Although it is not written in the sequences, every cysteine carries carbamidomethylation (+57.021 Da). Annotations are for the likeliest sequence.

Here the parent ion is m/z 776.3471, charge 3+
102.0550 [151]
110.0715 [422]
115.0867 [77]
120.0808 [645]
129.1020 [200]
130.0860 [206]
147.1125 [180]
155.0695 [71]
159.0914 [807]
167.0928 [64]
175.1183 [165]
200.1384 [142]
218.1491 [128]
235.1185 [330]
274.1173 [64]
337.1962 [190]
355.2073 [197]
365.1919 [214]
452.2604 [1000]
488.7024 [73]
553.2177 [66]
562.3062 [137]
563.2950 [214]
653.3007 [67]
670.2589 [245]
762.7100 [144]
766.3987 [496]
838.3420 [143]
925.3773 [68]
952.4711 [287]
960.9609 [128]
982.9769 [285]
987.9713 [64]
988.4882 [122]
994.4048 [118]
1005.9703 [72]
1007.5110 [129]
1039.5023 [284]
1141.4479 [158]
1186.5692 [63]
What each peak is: y1 at 147.1125; y2 at 218.1491; y3 at 355.2073; y4 at 452.2604; y6 at 766.3987; y7 at 952.4711; y8 at 1039.5023; y9 at 1186.5692; b6 at 670.2589; b8 at 838.3420; b9 at 925.3773; b11 at 1141.4479; y1-H2O at 129.1020; y1-NH3 at 130.0860; y2-H2O at 200.1384; y3-H2O at 337.1962; y5-NH3 at 563.2950; b10-H2O at 994.4048; internal PH at 235.1185; internal SW at 274.1173; imm. E at 102.0550; imm. H at 110.0715; imm. F at 120.0808; imm. W at 159.0914
Peptide: GIDHSCPASSEFSWWQPHAK (prob. 0.99)
Formula: C104H143N29O31S
Intensity explained: 78%
Bonds covered: 11 of 19
Order not fixed by the main ion series: G1-C6, P7-A8, S10-E11, W15-Q16

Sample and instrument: Sample organism: Homo sapiens. Recorded for this sample: material: ejaculated spermatozoa. The digesting enzyme was trypsin. Ions fragmented via HCD.